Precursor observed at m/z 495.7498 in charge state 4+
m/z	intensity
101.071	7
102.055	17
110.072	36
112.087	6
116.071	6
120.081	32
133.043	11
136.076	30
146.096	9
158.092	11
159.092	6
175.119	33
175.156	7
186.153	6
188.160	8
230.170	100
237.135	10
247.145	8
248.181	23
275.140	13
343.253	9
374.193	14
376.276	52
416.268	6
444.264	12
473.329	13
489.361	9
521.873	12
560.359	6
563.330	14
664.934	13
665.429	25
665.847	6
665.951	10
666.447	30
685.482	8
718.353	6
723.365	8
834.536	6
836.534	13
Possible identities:
  VHHVLSPEGTEAC(cam)FQLR | strong, 90%
Error: +0.9 ppm
Intensity explained: 31%
Source protein: Alpha-1-B glycoprotein (A1BG, A0A8I3MIF9)
Position in protein: 444-460
Precursor neutral mass: 1978.970 Da
Order not fixed by the main ion series: V1-H2, V4-A12, F14-L16
Ions assigned: 101.07 = Q immonium; 102.06 = E immonium; 110.07 = H immonium; 112.09 = R-NH3 immonium; 120.08 = F immonium; 133.04 = C(cam) immonium; 158.09 = y1-NH3; 175.12 = y1; 237.14 = b2; 374.19 = b3; 563.33 = y4; 723.37 = y5

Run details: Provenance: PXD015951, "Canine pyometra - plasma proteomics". The analysed material came from Canis lupus familiaris. Conditions of this sample: material: blood plasma. The digestion used trypsin. These spectra were measured on Q Exactive Plus.